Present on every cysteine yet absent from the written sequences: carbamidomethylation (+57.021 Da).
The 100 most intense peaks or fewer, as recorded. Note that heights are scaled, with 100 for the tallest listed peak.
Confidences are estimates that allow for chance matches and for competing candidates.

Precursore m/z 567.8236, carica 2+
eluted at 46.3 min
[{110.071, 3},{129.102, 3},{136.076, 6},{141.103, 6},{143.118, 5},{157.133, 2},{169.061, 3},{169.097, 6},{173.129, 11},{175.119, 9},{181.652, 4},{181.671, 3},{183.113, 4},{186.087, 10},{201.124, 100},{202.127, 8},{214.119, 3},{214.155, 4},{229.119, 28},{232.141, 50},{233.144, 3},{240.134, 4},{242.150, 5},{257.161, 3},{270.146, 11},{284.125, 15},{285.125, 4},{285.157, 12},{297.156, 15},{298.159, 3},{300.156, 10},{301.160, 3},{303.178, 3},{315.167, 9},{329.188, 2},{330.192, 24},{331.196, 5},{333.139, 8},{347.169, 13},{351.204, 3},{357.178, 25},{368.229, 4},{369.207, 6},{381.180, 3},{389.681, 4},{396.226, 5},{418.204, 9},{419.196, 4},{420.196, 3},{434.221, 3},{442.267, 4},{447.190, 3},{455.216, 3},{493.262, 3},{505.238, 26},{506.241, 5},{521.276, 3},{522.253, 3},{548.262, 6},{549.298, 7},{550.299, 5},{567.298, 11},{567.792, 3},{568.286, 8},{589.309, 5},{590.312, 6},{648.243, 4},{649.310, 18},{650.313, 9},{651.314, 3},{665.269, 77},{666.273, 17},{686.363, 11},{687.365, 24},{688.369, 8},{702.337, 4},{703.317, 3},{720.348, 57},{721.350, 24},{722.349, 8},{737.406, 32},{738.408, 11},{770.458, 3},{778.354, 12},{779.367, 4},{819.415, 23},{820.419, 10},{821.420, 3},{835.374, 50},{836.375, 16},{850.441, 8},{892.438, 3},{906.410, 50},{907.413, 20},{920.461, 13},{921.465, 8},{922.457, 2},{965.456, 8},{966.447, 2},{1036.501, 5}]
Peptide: ANVIPLHTNR
Confidence: high
Formula: C49H83N17O14
Monoisotopic mass: 1133.6305 Da
Error: +1.9 ppm
Bond coverage: 4 of 9
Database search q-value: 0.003
Source protein: Uncharacterized protein Rv0502 (Rv0502, P9WKT1)
Order not fixed by the main ion series: A1-N2, P5-N9
Ion assignments: 110.071 H immonium, 169.061 b2-NH3, 175.119 y1, 186.087 b2, 257.161 a3, 285.157 b3, 369.207 y6^2, 737.406 y6, 738.408 y6 M+1
Likely also present: GGVTVATNMAGR, 2+, precursor 567.29. Ions: 214.119 b3, 232.141 y2, 303.178 y3, 315.167 b4, 434.221 y4, 548.262 y5, 649.310 y6, 720.348 y7, 819.415 y8, 920.461 y9

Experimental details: organism=Mycobacterium tuberculosis H37Rv. Proteins were digested with trypsin. MS/MS acquired on Orbitrap Eclipse.